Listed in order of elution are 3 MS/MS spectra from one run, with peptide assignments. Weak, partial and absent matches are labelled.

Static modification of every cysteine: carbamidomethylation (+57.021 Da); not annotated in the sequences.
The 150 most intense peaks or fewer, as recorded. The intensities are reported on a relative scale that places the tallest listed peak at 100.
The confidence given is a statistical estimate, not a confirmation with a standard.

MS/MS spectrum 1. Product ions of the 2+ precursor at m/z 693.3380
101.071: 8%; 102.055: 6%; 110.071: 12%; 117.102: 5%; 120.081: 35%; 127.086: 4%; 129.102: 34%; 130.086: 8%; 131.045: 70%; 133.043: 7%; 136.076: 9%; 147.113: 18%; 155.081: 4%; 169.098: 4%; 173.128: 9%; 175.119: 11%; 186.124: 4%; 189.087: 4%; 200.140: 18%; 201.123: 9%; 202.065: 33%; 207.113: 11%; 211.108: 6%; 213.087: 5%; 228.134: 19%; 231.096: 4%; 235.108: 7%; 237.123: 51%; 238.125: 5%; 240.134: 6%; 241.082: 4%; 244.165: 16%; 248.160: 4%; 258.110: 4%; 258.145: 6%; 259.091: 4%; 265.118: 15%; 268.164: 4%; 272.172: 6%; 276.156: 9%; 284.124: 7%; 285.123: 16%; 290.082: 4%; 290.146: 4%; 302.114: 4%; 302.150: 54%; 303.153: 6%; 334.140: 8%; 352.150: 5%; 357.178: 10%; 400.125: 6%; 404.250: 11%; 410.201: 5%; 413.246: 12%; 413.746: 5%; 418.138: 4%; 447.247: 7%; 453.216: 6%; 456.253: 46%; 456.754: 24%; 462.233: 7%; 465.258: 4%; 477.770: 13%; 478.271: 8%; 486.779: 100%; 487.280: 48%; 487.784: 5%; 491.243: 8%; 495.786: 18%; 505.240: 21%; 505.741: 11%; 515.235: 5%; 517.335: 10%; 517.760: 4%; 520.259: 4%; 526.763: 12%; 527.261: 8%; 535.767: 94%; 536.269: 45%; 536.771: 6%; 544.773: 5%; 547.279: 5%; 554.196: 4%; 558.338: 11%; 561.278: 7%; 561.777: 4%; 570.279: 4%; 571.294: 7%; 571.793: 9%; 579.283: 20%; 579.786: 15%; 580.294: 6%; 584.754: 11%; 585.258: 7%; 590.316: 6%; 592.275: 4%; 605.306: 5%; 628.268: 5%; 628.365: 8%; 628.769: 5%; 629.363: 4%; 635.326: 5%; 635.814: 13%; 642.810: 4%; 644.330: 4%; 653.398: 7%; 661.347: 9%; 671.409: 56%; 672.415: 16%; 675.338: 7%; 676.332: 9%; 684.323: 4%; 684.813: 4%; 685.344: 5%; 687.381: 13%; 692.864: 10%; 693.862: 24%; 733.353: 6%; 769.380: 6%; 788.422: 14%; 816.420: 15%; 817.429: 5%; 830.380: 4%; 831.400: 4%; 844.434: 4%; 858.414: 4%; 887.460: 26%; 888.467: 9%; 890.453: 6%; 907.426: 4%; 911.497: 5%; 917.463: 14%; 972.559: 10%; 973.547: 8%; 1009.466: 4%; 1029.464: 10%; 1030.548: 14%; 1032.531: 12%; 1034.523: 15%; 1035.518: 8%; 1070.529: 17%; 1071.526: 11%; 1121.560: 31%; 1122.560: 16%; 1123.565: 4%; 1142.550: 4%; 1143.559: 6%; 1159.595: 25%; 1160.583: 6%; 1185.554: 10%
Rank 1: TYSFAEEGSK(me)PR
Confidence: low, 60%
Runners-up: TYSFAEE(me)GSKPR, very low, 10%
Localization is not certain.
Matched peaks under the best match:
102.055  imm(E)
120.081  imm(F)
136.076  imm(Y)
175.119  y1
237.123  a2
238.125  a2 M+1
265.118  b2
272.172  y2
334.140  b3-H2O
352.150  b3
517.760  y9^2
558.338  y5
561.278  y10^2
561.777  y10^2 M+1
642.810  y11^2
687.381  y6
816.420  y7
817.429  y7 M+1
887.460  y8
888.467  y8 M+1
1034.523  y9
1035.518  y9 M+1
1121.560  y10
1122.560  y10 M+1
1123.565  y10 M+2

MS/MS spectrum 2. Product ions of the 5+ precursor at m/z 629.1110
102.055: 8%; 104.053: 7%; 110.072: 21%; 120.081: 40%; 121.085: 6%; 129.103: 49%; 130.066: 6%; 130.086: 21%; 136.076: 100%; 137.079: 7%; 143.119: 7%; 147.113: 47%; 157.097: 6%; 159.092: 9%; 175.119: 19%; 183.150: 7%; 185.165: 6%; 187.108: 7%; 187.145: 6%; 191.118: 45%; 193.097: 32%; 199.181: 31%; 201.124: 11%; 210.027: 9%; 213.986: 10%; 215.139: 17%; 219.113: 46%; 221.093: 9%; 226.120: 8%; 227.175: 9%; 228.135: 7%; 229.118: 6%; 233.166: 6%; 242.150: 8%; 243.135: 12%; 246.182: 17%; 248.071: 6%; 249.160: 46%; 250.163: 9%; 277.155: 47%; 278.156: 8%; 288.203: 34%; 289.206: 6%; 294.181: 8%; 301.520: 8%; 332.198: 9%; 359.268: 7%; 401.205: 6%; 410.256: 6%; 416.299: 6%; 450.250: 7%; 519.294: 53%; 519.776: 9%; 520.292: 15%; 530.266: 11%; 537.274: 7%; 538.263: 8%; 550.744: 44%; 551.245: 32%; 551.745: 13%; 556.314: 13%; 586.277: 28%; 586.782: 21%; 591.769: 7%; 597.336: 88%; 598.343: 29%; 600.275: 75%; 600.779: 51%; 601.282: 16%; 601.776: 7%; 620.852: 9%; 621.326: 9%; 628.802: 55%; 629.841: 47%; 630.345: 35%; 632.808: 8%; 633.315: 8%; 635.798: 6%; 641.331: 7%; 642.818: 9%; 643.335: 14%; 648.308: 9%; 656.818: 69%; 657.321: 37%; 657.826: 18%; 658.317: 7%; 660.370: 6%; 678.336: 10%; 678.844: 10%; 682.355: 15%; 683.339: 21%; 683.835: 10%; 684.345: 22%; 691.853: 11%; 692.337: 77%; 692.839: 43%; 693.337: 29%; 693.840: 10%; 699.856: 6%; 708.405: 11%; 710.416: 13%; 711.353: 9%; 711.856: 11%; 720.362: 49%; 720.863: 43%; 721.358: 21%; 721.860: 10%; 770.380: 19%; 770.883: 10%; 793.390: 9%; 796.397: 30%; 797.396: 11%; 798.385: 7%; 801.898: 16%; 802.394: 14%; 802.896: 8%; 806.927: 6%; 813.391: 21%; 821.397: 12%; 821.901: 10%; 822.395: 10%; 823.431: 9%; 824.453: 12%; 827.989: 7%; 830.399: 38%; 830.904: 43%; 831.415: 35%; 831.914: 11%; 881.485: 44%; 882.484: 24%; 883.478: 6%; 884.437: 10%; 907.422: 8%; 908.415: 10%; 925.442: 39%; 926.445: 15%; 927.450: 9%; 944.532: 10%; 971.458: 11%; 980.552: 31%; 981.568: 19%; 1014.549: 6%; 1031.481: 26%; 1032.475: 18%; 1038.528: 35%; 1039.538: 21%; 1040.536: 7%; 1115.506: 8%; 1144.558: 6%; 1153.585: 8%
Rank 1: no confident match

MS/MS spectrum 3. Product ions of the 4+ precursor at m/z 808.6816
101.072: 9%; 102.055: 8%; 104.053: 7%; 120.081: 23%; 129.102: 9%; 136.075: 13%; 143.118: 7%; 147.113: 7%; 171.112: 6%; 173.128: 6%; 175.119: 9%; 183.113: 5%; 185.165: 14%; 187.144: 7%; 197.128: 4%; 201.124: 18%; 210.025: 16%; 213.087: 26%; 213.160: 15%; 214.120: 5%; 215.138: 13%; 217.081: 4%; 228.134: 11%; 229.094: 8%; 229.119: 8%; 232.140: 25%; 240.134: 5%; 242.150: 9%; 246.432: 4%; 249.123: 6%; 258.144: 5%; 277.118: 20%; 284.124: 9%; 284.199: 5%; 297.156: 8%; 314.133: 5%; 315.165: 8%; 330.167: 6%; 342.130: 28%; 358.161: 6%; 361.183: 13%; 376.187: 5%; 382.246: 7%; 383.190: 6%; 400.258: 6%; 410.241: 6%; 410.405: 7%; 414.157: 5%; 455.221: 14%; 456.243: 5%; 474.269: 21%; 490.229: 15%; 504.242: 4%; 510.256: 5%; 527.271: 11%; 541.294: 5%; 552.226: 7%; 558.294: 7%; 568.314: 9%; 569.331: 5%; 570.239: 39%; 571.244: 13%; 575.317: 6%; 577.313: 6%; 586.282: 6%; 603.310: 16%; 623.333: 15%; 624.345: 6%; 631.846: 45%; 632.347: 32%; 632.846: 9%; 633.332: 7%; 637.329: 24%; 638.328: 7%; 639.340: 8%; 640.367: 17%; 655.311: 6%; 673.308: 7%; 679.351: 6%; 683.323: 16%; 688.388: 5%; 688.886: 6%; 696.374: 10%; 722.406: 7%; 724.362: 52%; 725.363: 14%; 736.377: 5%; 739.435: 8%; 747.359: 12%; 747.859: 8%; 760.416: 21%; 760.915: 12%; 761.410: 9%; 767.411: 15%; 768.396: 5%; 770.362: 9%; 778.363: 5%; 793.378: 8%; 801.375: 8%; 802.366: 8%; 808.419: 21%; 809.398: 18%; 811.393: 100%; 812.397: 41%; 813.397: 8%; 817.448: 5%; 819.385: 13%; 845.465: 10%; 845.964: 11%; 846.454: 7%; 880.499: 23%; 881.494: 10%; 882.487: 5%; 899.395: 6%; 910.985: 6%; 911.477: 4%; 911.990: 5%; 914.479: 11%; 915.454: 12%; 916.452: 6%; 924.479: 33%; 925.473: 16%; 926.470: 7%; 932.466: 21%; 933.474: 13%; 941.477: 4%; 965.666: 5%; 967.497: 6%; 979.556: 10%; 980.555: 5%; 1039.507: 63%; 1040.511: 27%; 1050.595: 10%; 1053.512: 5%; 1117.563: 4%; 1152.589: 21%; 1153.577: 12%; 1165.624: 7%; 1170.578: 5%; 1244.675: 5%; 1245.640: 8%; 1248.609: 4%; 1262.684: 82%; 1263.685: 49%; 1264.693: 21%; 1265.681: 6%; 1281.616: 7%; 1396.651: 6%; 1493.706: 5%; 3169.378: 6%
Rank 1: no confident match

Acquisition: The biological source of the sample is Dreissena rostriformis bugensis. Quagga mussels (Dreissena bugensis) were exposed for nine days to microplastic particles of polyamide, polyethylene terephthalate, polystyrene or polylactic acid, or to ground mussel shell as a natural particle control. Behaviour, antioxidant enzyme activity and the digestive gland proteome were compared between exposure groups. Experimental condition: material: digestive gland. Proteins were proteolysed with trypsin. Mass spectrometer used: Q Exactive HF-X.